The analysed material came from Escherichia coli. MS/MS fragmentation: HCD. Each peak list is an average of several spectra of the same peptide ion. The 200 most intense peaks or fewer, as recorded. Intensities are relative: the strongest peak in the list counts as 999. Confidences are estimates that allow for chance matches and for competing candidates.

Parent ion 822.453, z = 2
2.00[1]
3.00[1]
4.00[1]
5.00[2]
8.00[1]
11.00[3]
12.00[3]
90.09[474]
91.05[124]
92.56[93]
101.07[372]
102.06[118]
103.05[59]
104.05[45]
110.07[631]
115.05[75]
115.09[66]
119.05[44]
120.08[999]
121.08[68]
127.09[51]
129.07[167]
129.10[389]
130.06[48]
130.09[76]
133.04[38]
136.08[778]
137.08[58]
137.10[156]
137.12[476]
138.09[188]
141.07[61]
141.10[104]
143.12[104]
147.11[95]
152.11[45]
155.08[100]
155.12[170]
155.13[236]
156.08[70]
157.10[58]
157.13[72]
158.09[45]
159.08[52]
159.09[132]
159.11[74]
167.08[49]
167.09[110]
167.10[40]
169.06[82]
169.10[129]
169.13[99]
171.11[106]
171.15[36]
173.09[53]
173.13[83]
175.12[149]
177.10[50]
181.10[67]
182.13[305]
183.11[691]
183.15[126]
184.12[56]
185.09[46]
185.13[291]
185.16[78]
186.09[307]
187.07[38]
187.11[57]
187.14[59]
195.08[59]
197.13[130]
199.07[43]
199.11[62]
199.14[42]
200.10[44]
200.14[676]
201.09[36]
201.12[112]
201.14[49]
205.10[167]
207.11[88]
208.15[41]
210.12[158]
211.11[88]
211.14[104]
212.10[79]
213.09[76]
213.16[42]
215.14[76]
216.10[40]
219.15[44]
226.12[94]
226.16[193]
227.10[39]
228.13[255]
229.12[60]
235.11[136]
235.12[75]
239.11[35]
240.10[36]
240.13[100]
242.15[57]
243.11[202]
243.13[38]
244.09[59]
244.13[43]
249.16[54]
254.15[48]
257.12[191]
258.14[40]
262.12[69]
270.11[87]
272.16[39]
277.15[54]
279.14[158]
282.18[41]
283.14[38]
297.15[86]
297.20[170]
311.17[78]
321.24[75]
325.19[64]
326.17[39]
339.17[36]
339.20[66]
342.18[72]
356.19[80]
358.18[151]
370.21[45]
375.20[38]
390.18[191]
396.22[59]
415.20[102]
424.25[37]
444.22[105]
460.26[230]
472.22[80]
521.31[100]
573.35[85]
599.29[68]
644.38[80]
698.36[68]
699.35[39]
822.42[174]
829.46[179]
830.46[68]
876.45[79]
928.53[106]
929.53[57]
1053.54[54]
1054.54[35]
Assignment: QVFGGQVVGQALYAAK(+8.01) (near certain)
Modified residues: a heavy SILAC label on K16 | Residues the ladder does not order: Q1-V2, G4-V7, G9-Q10
Ion assignments: F immonium (120.08) | Y immonium (136.08) | a2+ (200.14) | y1-H2O+ (137.12) | a1+ (101.07) | b2+ (228.13) | y1+ (155.13) | y4+ (460.26) | internal GGQ (243.11) | y2+ (226.16) | internal GQA (257.12) | internal FGGQ (390.18) | y8+ (829.46) | y3+ (297.20) | b2-H2O+ (210.12) | b3-NH3+ (358.18) | y9+ (928.53) | b4-NH3+ (415.20) | b2-NH3+ (211.11) | y5+ (573.35) | internal VGQA (356.19) | y6+ (644.38) | b5-NH3+ (472.22) | internal GGQV (342.18) | internal FGG (262.12) | b7-H2O+ (698.36) | y8+ M+1 (830.46) | b6-H2O+ (599.29) | F immonium M+1 (121.08) | Y immonium M+1 (137.08) | y9+ M+1 (929.53) | b11-H2O+ (1053.54) | a2+ M+1 (201.14) | internal GQAL (370.21) | y2-H2O+ (208.15) | b7-NH3+ (699.35) | b3+ (375.20) | b11-H2O+ M+1 (1054.54)